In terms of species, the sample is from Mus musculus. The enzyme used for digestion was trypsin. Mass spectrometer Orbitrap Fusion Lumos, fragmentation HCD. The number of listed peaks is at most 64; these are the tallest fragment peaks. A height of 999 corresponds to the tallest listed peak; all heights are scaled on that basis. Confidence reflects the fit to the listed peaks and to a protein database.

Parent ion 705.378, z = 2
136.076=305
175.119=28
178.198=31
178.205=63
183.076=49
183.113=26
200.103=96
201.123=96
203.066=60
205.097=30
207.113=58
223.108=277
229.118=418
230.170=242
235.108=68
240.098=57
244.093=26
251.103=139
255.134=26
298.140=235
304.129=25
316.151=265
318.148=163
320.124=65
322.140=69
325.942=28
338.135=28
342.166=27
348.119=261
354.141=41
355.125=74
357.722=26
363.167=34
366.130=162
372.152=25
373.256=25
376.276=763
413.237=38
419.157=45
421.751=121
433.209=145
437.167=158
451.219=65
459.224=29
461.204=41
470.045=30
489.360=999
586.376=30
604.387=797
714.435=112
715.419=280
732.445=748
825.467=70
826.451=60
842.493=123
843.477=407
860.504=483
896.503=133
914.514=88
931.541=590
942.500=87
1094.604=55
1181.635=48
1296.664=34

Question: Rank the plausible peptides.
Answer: IDSYAQQDLK(+229.16), probability 99%

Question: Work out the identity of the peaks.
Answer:
mz,ion
136.076,imm Y
200.103,internal AQ
201.123,a2
203.066,internal DS
207.113,internal YA-CO
223.108,internal SY-CO
229.118,b2
230.170,tag ion
235.108,internal YA
244.093,internal QD
251.103,internal SY
298.140,b3-H2O
304.129,internal SYA-H2O
316.151,b3
322.140,internal SYA
348.119,internal DSY-H2O
363.167,internal YAQ
366.130,internal DSY
372.152,internal QQD
376.276,y1
421.751,y5-H2O++
437.167,internal DSYA
461.204,b4-H2O
489.360,y2
586.376,y3-H2O
604.387,y3
714.435,y4-H2O
715.419,y4-NH3
732.445,y4
842.493,y5-H2O
843.477,y5-NH3
860.504,y5
914.514,y6-NH3
931.541,y6
1094.604,y7
1181.635,y8
1296.664,y9

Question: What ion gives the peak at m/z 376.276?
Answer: That's y1 at m/z 376.276, in other words the last residue (K), charge 1+.

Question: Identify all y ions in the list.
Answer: y1, y2, y3, y4, y5, y6, y7, y8 and y9.

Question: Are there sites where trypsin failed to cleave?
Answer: None present.

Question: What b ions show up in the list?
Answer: b2 and b3.